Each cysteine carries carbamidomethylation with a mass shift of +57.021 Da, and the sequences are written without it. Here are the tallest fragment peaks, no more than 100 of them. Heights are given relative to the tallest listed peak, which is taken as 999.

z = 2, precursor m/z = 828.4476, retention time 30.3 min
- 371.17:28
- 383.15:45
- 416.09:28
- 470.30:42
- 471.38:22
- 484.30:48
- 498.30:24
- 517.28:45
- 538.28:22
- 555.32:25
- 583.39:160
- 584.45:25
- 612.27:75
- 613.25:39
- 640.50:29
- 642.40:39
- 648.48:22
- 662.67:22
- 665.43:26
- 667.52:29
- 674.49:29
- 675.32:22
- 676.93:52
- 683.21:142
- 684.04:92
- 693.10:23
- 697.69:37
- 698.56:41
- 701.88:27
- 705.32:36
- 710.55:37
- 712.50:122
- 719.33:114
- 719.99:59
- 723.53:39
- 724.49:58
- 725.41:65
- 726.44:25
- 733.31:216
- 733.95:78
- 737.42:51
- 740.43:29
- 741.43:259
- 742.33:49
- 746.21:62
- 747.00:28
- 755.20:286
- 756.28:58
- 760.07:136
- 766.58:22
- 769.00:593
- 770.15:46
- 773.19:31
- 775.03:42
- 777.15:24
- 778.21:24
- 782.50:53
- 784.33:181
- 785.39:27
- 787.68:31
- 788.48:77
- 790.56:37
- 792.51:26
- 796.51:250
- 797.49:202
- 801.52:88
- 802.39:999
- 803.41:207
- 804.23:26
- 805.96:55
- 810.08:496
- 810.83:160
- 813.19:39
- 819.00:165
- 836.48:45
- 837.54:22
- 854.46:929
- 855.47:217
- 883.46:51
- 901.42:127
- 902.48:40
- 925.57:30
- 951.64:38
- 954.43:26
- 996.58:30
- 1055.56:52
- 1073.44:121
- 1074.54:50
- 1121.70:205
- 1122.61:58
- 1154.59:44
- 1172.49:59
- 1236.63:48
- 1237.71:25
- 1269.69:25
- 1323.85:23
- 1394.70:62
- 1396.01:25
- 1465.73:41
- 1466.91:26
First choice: IKEIVGDVPGIDSAAAT (confidence 0.99)
Precursor error: +1.7 ppm; Intensity explained: 57%; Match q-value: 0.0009; Measured neutral mass: 1654.881 Da; Specificity: one end was not made by the enzyme
Peaks accounted for:
mz,ion
802.39,y9
854.46,b8
769.00,b16^2
755.20,b7
855.47,b8 M+1
733.31,b15^2
803.41,y9 M+1
1121.70,b11
784.33,y9-H2O
583.39,b5
760.07,b16-H2O^2
901.42,y10
1073.44,y12
1394.70,b14
1172.49,y13
756.28,b7 M+1
1122.61,b11 M+1
1055.56,y12-H2O
883.46,y10-H2O
737.42,b7-H2O
1074.54,y12 M+1
484.30,b4
1236.63,b12
836.48,b8-H2O
517.28,y6-H2O
1154.59,y13-H2O
1465.73,b15
902.48,y10 M+1
951.64,b9
705.32,y8
640.50,b6
371.17,b3
785.39,y9-H2O M+1
1466.91,b15 M+1
584.45,b5 M+1
555.32,a5
1237.71,b12 M+1

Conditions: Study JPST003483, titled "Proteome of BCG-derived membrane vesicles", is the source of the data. The sample comes from Mycobacterium tuberculosis variant bovis BCG. Recorded for this sample: strain: BCG; material: membrane vesicles; extract: SDS-PAGE in-gel tryptic digest. For digestion, trypsin was used. Measurements were performed with LTQ Orbitrap Velos Pro as the instrument. The fragment scans are low resolution (about ±0.5 m/z).